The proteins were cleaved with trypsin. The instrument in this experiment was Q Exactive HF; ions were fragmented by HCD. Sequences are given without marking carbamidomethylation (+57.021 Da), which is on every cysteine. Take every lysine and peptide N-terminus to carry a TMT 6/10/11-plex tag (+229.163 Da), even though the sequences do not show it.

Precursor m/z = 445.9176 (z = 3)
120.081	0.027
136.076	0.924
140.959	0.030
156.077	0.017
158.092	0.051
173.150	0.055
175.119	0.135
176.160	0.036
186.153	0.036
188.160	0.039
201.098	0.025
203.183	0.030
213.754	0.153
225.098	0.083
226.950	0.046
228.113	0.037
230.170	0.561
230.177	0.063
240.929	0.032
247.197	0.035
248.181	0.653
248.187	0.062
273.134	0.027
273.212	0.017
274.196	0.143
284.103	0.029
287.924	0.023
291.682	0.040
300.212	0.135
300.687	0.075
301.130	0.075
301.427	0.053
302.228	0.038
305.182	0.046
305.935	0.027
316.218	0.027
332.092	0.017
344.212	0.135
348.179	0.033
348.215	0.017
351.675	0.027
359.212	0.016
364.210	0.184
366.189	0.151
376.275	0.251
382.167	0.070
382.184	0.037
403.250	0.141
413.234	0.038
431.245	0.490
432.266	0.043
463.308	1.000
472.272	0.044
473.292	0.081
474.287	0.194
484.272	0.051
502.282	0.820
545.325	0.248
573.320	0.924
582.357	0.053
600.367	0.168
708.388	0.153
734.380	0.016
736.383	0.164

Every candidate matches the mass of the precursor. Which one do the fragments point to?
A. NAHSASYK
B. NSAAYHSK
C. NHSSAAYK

(B)

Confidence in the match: 99%
Labelled peaks: 463.308 -> y2, 136.076 -> Y immonium, 573.320 -> b4, 502.282 -> b3, 230.170 -> cleaved tag, 431.245 -> b2, 376.275 -> y1, 545.325 -> a4, 474.287 -> a3, 600.367 -> y3, 736.383 -> b5, 708.388 -> a5, 403.250 -> a2, 344.212 -> b1, 225.098 -> int(HS), 301.130 -> int(YH), 300.687 -> y3²⁺, 582.357 -> y3-H2O, 484.272 -> b3-H2O, 291.682 -> y3-H2O²⁺, 413.234 -> b2-H2O, 273.134 -> int(YH-CO), 316.218 -> a1